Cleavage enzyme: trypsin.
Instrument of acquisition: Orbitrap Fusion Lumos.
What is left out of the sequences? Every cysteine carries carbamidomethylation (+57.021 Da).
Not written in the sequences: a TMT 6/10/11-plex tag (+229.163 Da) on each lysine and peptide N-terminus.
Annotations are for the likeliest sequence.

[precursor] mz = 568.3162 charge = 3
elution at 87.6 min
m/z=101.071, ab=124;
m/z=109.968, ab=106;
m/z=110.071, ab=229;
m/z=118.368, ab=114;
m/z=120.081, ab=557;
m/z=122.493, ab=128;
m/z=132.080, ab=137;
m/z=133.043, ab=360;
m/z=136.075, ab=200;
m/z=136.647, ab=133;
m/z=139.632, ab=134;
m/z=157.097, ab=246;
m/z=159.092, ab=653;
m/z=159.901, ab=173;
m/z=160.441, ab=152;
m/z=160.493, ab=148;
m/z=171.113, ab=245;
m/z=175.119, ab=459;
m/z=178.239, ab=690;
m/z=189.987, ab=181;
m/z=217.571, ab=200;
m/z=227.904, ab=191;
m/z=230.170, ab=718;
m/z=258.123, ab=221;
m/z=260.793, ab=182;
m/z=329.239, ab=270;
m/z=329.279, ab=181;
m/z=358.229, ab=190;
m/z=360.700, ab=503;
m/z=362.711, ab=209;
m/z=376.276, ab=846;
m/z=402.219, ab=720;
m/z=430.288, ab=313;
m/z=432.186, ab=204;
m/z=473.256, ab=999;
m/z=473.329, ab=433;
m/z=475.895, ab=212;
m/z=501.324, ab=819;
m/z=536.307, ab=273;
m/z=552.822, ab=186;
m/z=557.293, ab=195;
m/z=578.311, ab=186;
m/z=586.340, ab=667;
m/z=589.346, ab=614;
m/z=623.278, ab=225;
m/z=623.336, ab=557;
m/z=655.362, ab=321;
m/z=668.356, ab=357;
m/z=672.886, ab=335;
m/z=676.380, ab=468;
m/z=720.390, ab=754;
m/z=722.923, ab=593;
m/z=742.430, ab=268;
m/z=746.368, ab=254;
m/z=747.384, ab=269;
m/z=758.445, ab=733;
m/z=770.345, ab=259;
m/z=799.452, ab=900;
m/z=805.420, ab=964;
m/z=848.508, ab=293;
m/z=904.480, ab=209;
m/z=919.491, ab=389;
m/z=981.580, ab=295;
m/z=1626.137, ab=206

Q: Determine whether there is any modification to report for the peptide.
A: Negative.

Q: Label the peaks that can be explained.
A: {"120.081": "immonium F", "175.119": "y1", "230.170": "whole tag", "430.288": "b2", "473.329": "a3", "501.324": "b3", "589.346": "y5", "676.380": "y6", "742.430": "b6", "799.452": "b7", "805.420": "y7", "904.480": "y8"}

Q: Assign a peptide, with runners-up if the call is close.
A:
* SLAPSGGVESPAVFR (confidence 0.99)

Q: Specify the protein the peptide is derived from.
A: KN motif and ankyrin repeat domain-containing protein 2 (KANK2, A0ABI7YVR2), residues 366 to 380.